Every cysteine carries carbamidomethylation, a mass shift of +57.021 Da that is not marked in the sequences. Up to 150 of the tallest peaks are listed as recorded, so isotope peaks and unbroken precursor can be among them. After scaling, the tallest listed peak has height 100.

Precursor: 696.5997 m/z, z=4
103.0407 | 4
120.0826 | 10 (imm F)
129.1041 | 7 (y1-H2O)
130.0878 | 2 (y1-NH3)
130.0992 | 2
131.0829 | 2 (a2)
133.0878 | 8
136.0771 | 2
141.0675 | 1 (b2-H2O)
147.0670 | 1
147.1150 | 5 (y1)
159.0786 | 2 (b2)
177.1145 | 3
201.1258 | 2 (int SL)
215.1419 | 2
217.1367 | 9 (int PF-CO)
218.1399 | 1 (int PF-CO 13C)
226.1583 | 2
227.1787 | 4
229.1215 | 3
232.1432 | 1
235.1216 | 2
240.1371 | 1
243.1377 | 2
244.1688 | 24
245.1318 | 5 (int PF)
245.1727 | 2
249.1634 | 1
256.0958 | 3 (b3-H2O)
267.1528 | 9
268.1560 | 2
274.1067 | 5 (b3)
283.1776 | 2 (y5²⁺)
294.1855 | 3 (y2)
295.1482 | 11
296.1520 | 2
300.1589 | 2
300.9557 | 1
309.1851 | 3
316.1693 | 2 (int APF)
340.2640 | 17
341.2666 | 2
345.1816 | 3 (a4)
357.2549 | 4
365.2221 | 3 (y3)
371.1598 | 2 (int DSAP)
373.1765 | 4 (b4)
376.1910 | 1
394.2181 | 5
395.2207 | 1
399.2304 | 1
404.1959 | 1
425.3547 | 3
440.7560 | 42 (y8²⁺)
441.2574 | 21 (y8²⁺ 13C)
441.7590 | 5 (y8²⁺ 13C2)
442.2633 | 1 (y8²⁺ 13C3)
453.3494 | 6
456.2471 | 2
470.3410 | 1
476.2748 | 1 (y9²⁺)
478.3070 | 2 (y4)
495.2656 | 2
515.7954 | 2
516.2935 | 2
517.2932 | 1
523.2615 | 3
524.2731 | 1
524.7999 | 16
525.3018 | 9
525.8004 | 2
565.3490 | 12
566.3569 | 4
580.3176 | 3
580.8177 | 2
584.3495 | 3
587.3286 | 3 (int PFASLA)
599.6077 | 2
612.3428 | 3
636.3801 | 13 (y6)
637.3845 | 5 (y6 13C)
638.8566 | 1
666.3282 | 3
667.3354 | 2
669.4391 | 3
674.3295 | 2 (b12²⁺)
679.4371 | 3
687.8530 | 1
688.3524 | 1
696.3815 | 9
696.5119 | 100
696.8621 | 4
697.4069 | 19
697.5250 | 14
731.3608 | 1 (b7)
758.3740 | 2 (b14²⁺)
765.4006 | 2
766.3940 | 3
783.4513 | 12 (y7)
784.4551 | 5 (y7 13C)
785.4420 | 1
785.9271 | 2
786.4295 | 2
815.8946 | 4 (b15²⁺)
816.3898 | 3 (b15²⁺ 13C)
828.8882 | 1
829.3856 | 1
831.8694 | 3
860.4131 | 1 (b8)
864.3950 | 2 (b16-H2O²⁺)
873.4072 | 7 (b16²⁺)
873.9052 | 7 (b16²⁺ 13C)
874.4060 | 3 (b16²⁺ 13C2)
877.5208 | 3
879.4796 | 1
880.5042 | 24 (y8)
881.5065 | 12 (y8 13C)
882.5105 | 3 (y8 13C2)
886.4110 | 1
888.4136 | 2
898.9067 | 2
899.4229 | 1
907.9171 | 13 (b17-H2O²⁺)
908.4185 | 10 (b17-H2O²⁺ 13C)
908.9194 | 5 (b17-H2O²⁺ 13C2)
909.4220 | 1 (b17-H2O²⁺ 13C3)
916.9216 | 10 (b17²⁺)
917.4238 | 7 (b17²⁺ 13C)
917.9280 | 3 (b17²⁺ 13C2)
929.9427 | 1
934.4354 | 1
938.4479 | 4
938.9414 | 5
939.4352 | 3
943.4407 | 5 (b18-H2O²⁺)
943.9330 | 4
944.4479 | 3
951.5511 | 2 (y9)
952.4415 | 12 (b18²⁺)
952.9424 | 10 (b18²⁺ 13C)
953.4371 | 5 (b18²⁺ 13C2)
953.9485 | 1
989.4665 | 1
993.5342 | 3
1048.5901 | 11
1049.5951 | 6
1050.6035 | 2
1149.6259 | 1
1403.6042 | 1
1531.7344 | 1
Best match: GTDVKTEEETTRPADDSAPFASLAFK
Probability correct: 99%
Not ruled out: none in contention
PTMs: none
Calculated monoisotopic mass: 2782.3297 Da
Explained intensity: 43%
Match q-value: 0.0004
Observed mass: 2782.370 Da

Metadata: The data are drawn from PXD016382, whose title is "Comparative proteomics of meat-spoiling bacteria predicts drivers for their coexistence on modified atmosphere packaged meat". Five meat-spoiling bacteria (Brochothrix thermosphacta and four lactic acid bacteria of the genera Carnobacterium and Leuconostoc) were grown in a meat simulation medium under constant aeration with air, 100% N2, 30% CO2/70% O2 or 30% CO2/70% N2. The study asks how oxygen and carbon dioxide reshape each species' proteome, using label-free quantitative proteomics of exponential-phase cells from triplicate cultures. Recorded for this sample: material: bacterial cells; medium: meat simulation medium; time: exponential growth phase. The digesting enzyme was trypsin. The spectra come from Q Exactive HF-X, and fragmentation was by HCD.